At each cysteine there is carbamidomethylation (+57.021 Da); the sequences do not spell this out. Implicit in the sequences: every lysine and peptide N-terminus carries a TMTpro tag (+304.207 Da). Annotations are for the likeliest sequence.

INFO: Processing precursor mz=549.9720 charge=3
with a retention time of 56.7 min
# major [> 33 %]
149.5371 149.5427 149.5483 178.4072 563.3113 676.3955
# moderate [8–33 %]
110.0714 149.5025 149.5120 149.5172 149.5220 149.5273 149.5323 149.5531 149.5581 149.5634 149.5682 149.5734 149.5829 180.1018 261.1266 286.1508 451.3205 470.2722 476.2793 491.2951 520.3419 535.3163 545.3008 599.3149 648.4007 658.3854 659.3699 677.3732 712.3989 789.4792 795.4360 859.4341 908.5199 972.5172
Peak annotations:
y2: 286.1508
y4: 470.2722
y5: 599.3149
y6: 712.3989
y7: 859.4341
y8: 972.5172
b2: 476.2793
b3: 563.3113
b4: 676.3955
b5: 789.4792
y7-CH4SO: 795.4360
y8-CH4SO: 908.5199
b3-H2O: 545.3008
b4-H2O: 658.3854
b4-NH3: 659.3699
a3: 535.3163
a4: 648.4007
internal IM[+15.9949]: 261.1266
Ranked matches:
1. GNSIIM[+15.9949]LEALE[-18.0106]R (confidence 0.85)
Modified residues: oxidation on M6 and dehydration on E11; Formula: C65[13C]7H123N17[15N]2O22S; Matched intensity: 49%; Cleavages seen: 8 of 11; Order not shown by the fragments: G1-N2, A9-L10, E11-R12

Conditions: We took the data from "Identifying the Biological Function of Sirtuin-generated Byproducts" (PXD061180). The material is from Homo sapiens. Experimental condition: strain: HCT116; material: cell lysate; extract: soluble fraction after 48-58 °C heat gradient; multiplexed treatments: water control, O-acetyl-ADP-ribose, ADP-ribose, nicotinamide, NAD, AMP (1 mM each). The protease used was trypsin. Instrument: Orbitrap Fusion Lumos (fragmentation by HCD).